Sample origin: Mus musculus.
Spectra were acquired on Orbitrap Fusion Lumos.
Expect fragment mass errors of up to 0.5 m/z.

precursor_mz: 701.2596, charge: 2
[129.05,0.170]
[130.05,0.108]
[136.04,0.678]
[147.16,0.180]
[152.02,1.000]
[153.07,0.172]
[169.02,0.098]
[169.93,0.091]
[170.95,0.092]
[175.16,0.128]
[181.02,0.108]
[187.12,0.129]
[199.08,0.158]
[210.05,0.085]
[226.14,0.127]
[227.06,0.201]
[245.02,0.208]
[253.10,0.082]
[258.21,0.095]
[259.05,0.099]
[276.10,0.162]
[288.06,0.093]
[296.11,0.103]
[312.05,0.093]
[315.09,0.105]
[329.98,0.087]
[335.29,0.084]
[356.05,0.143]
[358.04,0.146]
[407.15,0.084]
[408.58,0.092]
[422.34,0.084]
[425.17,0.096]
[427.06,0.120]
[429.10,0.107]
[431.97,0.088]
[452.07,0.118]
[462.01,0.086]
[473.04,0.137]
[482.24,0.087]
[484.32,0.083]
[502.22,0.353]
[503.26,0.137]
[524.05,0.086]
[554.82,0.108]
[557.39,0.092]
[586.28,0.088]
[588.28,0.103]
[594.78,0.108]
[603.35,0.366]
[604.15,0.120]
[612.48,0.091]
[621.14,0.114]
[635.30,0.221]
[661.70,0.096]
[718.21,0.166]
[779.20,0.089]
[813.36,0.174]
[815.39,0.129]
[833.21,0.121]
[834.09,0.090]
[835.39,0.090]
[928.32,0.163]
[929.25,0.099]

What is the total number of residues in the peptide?
The peptide is 11 residues long.

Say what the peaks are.
147.16 [y1 +K] | 276.10 [y2 +E] | 502.22 [y4 +PE] | 245.02 [b2 +ED] | 129.05 [y1-H2O] | 259.05 [y2-NH3] | 813.36 [y7-H3PO4] | 928.32 [y8-H3PO4] | 227.06 [b2-H2O] | 358.04 [b3-H2O] | 473.04 [b4-H2O] | 503.26 [y4 isotope] | 929.25 [y8-H3PO4 isotope]

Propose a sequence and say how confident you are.
EDMDIS[Phospho]EPEEK (very high)

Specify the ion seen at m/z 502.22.
At m/z 502.22 the ion is y4, which denotes the last 4 residues (PEEK), charge 1+.

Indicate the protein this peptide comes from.
Nuclear autoantigenic sperm protein (Nasp, Q99MD9), residues 183 to 193.